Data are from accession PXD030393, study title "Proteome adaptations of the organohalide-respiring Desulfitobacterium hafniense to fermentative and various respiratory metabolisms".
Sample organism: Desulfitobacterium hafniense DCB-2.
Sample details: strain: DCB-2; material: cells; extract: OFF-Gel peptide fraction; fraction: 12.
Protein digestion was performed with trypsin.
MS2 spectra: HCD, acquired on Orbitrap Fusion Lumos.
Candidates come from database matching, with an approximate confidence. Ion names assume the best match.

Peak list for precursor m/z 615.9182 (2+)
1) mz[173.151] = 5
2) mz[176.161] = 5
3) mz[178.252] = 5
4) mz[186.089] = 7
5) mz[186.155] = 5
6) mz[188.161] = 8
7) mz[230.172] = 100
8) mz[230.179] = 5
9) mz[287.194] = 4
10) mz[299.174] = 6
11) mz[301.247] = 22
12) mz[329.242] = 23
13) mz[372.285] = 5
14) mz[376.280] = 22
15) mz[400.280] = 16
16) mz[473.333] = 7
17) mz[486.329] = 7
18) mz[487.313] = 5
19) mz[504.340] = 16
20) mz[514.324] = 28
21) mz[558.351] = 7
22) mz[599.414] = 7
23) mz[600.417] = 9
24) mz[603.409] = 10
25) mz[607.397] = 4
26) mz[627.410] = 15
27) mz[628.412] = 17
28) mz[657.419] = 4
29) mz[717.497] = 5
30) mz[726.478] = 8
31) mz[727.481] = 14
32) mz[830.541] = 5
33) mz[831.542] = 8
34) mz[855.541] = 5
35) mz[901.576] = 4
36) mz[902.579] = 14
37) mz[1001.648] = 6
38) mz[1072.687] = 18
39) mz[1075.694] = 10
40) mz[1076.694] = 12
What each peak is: [(376.280, "y1 +K(+229.16)"), (487.313, "b3 +(+229.16)-ASV"), (558.351, "b4 +A"), (657.419, "b5 +V"), (230.172, "cleaved tag")]
Peptide call: (+229.16)-ASVAVVVK(+229.16), likely, 70%
Measured neutral mass: 1229.822 Da